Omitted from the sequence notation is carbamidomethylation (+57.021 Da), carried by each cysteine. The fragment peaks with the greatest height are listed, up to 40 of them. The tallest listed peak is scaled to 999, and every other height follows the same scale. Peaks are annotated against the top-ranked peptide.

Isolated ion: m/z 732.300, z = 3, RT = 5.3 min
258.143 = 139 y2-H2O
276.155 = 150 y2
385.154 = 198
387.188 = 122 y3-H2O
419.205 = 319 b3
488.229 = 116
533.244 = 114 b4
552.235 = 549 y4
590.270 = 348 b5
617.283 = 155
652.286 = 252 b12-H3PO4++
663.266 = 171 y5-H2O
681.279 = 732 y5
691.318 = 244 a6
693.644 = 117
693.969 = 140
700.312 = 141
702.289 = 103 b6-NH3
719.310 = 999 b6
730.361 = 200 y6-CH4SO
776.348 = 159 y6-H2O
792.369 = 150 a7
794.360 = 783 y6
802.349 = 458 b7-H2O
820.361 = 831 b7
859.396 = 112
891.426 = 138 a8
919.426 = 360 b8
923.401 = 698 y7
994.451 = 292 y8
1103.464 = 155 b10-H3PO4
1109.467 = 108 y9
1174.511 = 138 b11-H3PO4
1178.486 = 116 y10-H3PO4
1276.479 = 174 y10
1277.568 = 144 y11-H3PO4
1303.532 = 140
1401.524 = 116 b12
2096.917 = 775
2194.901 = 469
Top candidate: RFDNGETVS[Phospho]DAELEM[Oxidation]EEK (0.99)
Chemical formula: C86H136N23O40PS | Calculated monoisotopic mass: 2193.8773 Da | Share of listed intensity explained: 80% | Backbone bonds with an ion: 13 of 17 | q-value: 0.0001 | Precursor neutral mass: 2193.878 Da

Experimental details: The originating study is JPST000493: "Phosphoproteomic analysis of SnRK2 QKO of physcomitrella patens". Sample details: organism: Physcomitrella patens. Digestion enzyme: trypsin. Instrument for these spectra: TripleTOF 5600.